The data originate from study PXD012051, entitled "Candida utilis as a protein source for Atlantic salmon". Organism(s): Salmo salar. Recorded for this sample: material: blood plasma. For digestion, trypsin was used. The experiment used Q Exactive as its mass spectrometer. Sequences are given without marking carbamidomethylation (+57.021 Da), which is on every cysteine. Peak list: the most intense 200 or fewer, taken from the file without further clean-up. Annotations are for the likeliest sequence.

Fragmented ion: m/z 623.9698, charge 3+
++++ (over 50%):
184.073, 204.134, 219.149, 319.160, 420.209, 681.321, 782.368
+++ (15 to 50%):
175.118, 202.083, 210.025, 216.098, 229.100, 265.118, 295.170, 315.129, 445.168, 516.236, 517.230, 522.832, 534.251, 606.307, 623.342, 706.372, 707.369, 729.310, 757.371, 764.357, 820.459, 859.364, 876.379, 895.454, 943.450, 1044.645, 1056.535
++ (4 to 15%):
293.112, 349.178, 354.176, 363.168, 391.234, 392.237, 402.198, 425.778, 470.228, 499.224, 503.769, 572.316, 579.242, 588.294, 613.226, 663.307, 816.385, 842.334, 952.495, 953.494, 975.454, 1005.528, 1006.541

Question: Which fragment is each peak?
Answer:
204.134 y2 +GK
319.160 y3 +N(+0.98)
420.209 y4 +T
534.251 y5 +N
681.321 y6 +F
782.368 y7 +T
895.454 y8 +L
876.379 b8
975.454 b9 +V
402.198 y4-18
516.236 y5-18
517.230 y5-17
663.307 y6-18
764.357 y7-18
859.364 b8-17
219.149 a2
184.073 SN-18 internal
202.083 SN internal
216.098 NT internal
315.129 NEA internal
363.168 TFN internal
445.168 SNNE internal

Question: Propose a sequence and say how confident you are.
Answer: FVSNNEANVLTFNTN(+0.98)GK
Confidence: 98%
Close rivals: none close